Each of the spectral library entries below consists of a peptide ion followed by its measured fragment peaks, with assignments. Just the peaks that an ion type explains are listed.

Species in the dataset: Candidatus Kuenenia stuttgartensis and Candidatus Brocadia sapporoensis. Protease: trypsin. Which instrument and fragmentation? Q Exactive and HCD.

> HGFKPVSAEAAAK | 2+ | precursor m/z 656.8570
110.072 <849> [H immonium]
120.082 <68> [F immonium]
129.103 <999> [y1-18]
130.087 <238> [y1-17]
147.114 <356> [y1]
195.089 <773> [b2]
218.150 <247> [y2]
284.162 <61> [PVS internal]
289.189 <159> [y3]
324.147 <508> [b3-18]
342.157 <267> [b3]
355.201 <62> [PVSA internal]
360.224 <109> [y4]
470.253 <92> [b4]
503.761 <64> [b10-18^2]
512.766 <103> [b10^2]
548.286 <72> [b11^2]
555.279 <77> [PVSAEA internal]
647.844 <99> [precursor-18^2]
648.336 <61> [precursor-17^2]
843.459 <502> [y9]
971.549 <121> [y10]
1095.545 <93> [b11]
1118.615 <73> [y11]
Match confidence: 99%

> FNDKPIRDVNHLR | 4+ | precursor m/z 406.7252
120.081 <999> [F immonium]
175.120 <165> [y1]
213.136 <28> [y3^2]
251.151 <29> [HL internal]
288.203 <63> [y2]
373.885 <26> [y9^3]
425.263 <33> [y3]
482.275 <33> [PIRD internal]
511.798 <28> [y8^2]
539.306 <31> [y4]
551.320 <25> [y9-18^2]
551.813 <114> [y9-17^2]
560.325 <528> [y9^2]
624.373 <92> [y10^2]
638.378 <26> [y5]
681.887 <53> [y11^2]
695.386 <27> [PIRDVN internal]
753.403 <25> [y6]
Match confidence: 99%

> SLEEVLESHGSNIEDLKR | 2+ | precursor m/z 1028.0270
173.129 <506> [a2]
175.120 <769> [y1]
201.124 <571> [b2]
229.120 <103> [EV internal]
243.134 <130> [LE internal]
259.094 <406> [EE internal]
303.215 <109> [y2]
312.156 <151> [b3-18]
330.167 <461> [b3]
358.161 <222> [EEV internal]
372.180 <91> [LEE internal]
416.300 <831> [y3]
431.217 <112> [a4]
441.198 <162> [b4-18]
459.210 <861> [b4]
530.285 <198> [a5]
531.332 <246> [y4]
540.269 <205> [b5-18]
558.279 <446> [b5]
584.806 <163> [y10^2]
628.328 <139> [y11^2]
660.374 <156> [y5]
671.364 <116> [b6]
692.850 <102> [y12^2]
749.387 <212> [y13^2]
974.529 <221> [y8]
1019.024 <127> [precursor-18^2]
1031.552 <999> [y9]
1081.523 <95> [b10]
1168.610 <641> [y10]
1255.641 <886> [y11]
1366.676 <122> [y12-18]
1384.687 <588> [y12]
1497.772 <644> [y13]
1596.838 <95> [y14]
1597.844 <114> [y14 iso1]
1639.737 <112> [b15]
Match confidence: 99%

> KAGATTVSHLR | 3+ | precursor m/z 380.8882
84.082 <999> [K-17 immonium]
86.097 <275> [L/I immonium]
101.108 <44> [a1]
110.072 <276> [H immonium]
175.120 <243> [y1]
213.136 <72> [y3^2]
256.651 <69> [y4^2]
288.204 <105> [y2]
425.265 <100> [y3]
495.267 <48> [y4-17]
512.295 <426> [y4]
530.294 <43> [b6]
611.365 <134> [y5]
712.414 <95> [y6]
Match confidence: 99%

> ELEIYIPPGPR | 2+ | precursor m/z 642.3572
102.056 <503> [a1]
136.076 <960> [Y immonium]
155.082 <164> [PG internal]
175.120 <478> [y1]
211.144 <143> [IP internal]
215.140 <716> [a2]
225.123 <283> [b2-18]
243.135 <471> [b2]
272.173 <227> [y2]
354.166 <224> [b3-18]
372.178 <256> [b3]
506.276 <198> [y5-17]
523.301 <999> [y5]
636.385 <231> [y6]
799.450 <516> [y7]
912.539 <219> [y8]
Match confidence: 99%